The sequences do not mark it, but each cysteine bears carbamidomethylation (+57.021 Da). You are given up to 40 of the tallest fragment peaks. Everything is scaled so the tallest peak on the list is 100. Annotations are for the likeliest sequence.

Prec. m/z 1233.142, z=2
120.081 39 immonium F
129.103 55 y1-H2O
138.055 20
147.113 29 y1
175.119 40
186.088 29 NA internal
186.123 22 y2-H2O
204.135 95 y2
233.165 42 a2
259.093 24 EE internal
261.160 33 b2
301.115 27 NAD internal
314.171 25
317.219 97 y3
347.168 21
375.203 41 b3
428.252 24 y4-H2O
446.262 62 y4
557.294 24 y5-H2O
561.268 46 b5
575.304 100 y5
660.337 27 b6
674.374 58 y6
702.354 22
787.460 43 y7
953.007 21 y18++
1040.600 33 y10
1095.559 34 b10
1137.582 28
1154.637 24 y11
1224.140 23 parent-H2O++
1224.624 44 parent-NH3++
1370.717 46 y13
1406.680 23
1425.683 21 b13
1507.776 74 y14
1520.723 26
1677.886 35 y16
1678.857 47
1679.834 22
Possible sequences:
- FLNADVQGIHSENGPVLVEELGK: very strong, 99%
Molecular formula: C109H173N29O36 | Explained intensity: 82% | Bond coverage: 16 of 22 | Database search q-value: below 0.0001 | Protein: OTU domain-containing protein 4 (OTUD4, Q01804) | Protein's organism: Homo sapiens | Observed mass: 2464.269 Da

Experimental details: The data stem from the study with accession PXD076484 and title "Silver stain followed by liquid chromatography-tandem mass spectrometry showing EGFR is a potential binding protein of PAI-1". Sample source (organism): Homo sapiens. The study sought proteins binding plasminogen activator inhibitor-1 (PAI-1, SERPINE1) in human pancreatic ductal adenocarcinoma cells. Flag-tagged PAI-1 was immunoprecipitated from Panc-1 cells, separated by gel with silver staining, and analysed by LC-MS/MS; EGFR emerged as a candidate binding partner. Peptides were generated by digestion with trypsin. Spectra from Q Exactive Plus, fragmentation method HCD.